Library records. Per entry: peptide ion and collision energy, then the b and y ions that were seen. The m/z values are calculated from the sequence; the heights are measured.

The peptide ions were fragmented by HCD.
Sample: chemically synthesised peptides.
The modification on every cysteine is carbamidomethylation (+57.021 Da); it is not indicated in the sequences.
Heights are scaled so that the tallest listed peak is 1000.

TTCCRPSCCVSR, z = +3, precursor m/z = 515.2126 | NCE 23
mz:203.103 ab:140 b2; mz:433.186 ab:10 y7(2+); mz:511.237 ab:40 y8(2+); mz:521.250 ab:20 y4; mz:591.252 ab:200 y9(2+); mz:671.268 ab:1000 y10(2+);
mz:721.791 ab:130 y11(2+); mz:865.365 ab:10 y7

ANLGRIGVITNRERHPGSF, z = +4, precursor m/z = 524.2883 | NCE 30
mz:166.086 ab:63 y1; mz:186.087 ab:95 b2; mz:253.118 ab:11 y2; mz:407.193 ab:32 y4; mz:438.562 ab:11 y11(3+); mz:512.294 ab:11 b5;
mz:563.320 ab:21 b15(3+); mz:580.320 ab:11 y15(3+); mz:599.327 ab:968 y16(3+); mz:600.797 ab:53 y10(2+); mz:614.678 ab:21 b17(3+); mz:637.022 ab:1000 y17(3+);
mz:643.689 ab:32 b18(3+); mz:657.339 ab:84 y11(2+); mz:706.873 ab:21 y12(2+); mz:735.384 ab:42 y13(2+); mz:775.947 ab:11 b14(2+); mz:781.468 ab:11 b8

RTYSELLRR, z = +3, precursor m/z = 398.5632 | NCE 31
mz:175.119 ab:800 y1; mz:222.656 ab:80 y3(2+); mz:258.156 ab:120 b2; mz:279.198 ab:720 y4(2+); mz:331.220 ab:90 y2; mz:343.719 ab:40 y5(2+);
mz:387.235 ab:130 y6(2+); mz:421.219 ab:290 b3; mz:444.304 ab:110 y3; mz:468.767 ab:280 y7(2+); mz:508.251 ab:390 b4; mz:510.285 ab:200 b8(2+);
mz:519.291 ab:1000 y8(2+); mz:557.388 ab:40 y4; mz:637.294 ab:800 b5; mz:750.378 ab:140 b6; mz:773.463 ab:40 y6; mz:863.462 ab:120 b7;
mz:936.526 ab:40 y7

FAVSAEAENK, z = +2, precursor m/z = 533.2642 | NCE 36
mz:147.113 ab:50 y1; mz:219.113 ab:1000 b2; mz:261.156 ab:410 y2; mz:318.181 ab:50 b3; mz:390.198 ab:120 y3; mz:461.235 ab:300 y4;
mz:590.278 ab:160 y5; mz:661.315 ab:250 y6; mz:748.347 ab:710 y7; mz:847.416 ab:360 y8; mz:918.453 ab:120 y9

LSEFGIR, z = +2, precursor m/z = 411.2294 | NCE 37
mz:175.119 ab:580 y1; mz:201.123 ab:160 b2; mz:246.650 ab:20 y4(2+); mz:288.203 ab:50 y2; mz:345.224 ab:300 y3; mz:492.293 ab:770 y4;
mz:621.336 ab:450 y5; mz:708.367 ab:1000 y6

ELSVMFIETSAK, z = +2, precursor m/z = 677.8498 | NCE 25
mz:147.113 ab:20 y1; mz:218.150 ab:30 y2; mz:243.134 ab:250 b2; mz:305.182 ab:40 y3; mz:330.166 ab:130 b3; mz:406.230 ab:80 y4;
mz:429.234 ab:50 b4; mz:463.736 ab:70 y8(2+); mz:535.272 ab:220 y5; mz:560.275 ab:30 b5; mz:648.356 ab:370 y6; mz:795.425 ab:810 y7;
mz:926.465 ab:1000 y8; mz:1025.534 ab:220 y9; mz:1112.566 ab:690 y10